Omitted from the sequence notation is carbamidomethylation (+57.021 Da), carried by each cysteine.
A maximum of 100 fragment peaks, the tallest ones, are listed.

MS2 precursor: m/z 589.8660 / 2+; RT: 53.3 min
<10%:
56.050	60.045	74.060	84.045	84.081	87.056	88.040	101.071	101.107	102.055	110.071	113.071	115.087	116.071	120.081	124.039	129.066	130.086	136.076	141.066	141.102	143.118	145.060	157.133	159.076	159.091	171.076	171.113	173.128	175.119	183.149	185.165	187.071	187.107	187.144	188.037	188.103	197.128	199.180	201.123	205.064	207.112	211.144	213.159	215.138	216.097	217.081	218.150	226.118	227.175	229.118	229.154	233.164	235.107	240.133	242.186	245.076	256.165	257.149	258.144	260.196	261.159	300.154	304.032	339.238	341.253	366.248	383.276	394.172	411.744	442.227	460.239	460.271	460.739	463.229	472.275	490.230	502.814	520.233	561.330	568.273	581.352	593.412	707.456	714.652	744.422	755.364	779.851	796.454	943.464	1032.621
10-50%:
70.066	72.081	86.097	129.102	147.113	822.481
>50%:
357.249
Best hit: ILRPINDPLK
ID confidence: firm, 99%
Not ruled out: none
Modified residues: none
Elemental formula: C54H95N15O14
Mass error: -0.7 ppm
Backbone bonds with an ion: 7 of 9
Order taken from the database: P4-I5
Assignments:
147.113 → y1 +K
260.196 → y2 +L
357.249 → y3 +P
472.275 → y4 +D
796.454 → y7 +PIN
227.175 → b2 +IL
383.276 → b3 +R
593.412 → b5 +PI
707.456 → b6 +N
822.481 → b7 +D
411.744 → b7^2+
460.271 → b8^2+ +P
1032.621 → b9 +L
129.102 → y1-H2O
130.086 → y1-NH3
242.186 → y2-H2O
339.238 → y3-H2O
366.248 → b3-NH3
199.180 → a2
581.352 → parent-NH3^2+
183.149 → int(PI-CO)
211.144 → int(PI)
70.066 → imm(P)
84.081 → imm(K-NH3)
86.097 → imm(L/I)
87.056 → imm(N)
88.040 → imm(D)
101.107 → imm(K)

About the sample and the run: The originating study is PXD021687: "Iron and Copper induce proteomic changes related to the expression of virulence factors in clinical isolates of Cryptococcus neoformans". The sample under study is from Cryptococcus neoformans VNI. Cells were broken by bead beating in lysis buffer and the cytoplasmic extract was cleaned on a concentrator gel. Proteins were reduced, alkylated and digested in-gel with trypsin. Label-free nanoLC-MS/MS was run on an EASY-nLC1000 with a Q Exactive HF. Experimental condition: strain: clinical isolate 2807 (VNI); material: cytoplasmic protein extract of yeast cells; medium: minimal medium. The proteins had been digested by trypsin. Acquisition was done on Q Exactive HF.